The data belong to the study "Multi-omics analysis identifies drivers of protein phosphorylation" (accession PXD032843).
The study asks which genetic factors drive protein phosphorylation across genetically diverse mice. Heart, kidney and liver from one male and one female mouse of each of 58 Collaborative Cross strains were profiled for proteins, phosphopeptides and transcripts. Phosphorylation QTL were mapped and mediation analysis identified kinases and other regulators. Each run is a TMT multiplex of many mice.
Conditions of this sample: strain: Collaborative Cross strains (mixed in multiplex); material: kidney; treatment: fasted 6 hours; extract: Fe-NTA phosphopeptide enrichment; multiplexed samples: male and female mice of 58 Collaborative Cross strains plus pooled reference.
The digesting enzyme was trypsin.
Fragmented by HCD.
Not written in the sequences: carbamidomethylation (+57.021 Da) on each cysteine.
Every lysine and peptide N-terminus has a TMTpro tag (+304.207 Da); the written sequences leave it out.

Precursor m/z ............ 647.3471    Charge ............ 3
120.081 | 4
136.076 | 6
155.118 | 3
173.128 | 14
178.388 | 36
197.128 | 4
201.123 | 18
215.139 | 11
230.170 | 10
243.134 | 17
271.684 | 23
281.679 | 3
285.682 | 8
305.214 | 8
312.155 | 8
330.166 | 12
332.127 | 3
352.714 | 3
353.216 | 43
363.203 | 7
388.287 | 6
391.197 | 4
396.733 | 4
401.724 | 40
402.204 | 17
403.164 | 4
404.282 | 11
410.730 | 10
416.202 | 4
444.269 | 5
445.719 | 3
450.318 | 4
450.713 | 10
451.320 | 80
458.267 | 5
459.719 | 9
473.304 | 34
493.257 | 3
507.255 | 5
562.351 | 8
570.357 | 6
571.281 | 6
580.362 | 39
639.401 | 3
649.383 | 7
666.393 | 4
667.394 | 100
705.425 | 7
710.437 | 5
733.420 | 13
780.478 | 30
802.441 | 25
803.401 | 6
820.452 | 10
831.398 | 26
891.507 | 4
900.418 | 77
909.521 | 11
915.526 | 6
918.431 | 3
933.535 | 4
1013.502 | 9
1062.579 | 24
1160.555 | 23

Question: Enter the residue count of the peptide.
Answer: 11 amino acid residues.

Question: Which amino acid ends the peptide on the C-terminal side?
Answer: K, lysine.

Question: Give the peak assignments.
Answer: 451.320 -> y(1), 580.362 -> y(2), 667.394 -> y(3), 780.478 -> y(4), 909.521 -> y(5), 404.282 -> b(1), 571.281 -> b(2), 831.398 -> b(4), 918.431 -> b(5), 1160.555 -> b(7), 562.351 -> y(2)-H2O, 281.679 -> y(2)-H2O++, 649.383 -> y(3)-H2O, 891.507 -> y(5)-H2O, 473.304 -> b(2)-H3PO4, 570.357 -> b(3)-H3PO4, 733.420 -> b(4)-H3PO4, 820.452 -> b(5)-H3PO4, 900.418 -> b(5)-H2O, 933.535 -> b(6)-H3PO4, 1013.502 -> b(6)-H2O, 1062.579 -> b(7)-H3PO4, 803.401 -> a(4), 173.128 -> internal SL-CO, 201.123 -> internal SL, 215.139 -> internal LE-CO, 243.134 -> internal LE, 312.155 -> internal SLE-H2O, 330.166 -> internal SLE, 136.076 -> imm. Y, 305.214 -> intact tag

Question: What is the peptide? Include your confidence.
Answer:
  VS[+79.9663]PYSLEISEK, probability 99%

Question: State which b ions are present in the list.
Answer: b1, b2, b4, b5 and b7.